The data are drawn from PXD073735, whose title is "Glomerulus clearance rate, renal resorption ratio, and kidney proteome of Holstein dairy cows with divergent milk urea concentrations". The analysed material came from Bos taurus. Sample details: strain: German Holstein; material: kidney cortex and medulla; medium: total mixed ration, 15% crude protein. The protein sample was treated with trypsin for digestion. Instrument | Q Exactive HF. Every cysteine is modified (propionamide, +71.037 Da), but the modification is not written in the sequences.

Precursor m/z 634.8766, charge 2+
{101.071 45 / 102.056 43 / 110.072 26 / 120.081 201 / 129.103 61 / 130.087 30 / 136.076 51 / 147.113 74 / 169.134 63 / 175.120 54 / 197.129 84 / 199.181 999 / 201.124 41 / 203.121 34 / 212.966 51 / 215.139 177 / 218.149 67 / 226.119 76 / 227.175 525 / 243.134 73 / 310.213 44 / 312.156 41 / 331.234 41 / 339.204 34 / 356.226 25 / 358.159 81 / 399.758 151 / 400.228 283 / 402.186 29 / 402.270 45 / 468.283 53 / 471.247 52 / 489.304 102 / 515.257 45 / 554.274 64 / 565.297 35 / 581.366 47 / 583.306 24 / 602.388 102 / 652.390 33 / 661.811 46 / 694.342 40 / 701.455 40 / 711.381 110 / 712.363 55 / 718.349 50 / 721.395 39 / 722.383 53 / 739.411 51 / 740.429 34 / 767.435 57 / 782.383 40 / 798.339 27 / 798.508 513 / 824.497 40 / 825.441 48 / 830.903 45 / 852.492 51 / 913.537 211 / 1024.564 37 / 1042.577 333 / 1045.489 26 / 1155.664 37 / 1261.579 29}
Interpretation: LLEDPVLSAIAK, 0.99
Elemental formula: C58H101N13O18
Calculated monoisotopic mass: 1267.7388 Da
Error: -0.1 ppm
Intensity explained: 68%
Neutral mass: 1267.739 Da
Stretches of unproven order: none
Peak labels: 102.056 imm(E); 129.103 y1-H2O; 130.087 y1-NH3; 147.113 y1; 169.134 internal PV-CO; 197.129 internal PV; 199.181 a2; 201.124 y2-NH3; 215.139 internal LE-CO; 218.149 y2; 227.175 b2; 243.134 internal LE; 310.213 internal PVL; 312.156 internal DPV; 331.234 y3; 358.159 internal LED; 399.758 y8(2+); 402.270 y4; 468.283 internal PVLSA; 471.247 b4; 489.304 y5; 581.366 internal PVLSAI; 602.388 y6; 701.455 y7; 798.508 y8; 913.537 y9; 1024.564 y10-H2O; 1042.577 y10; 1155.664 y11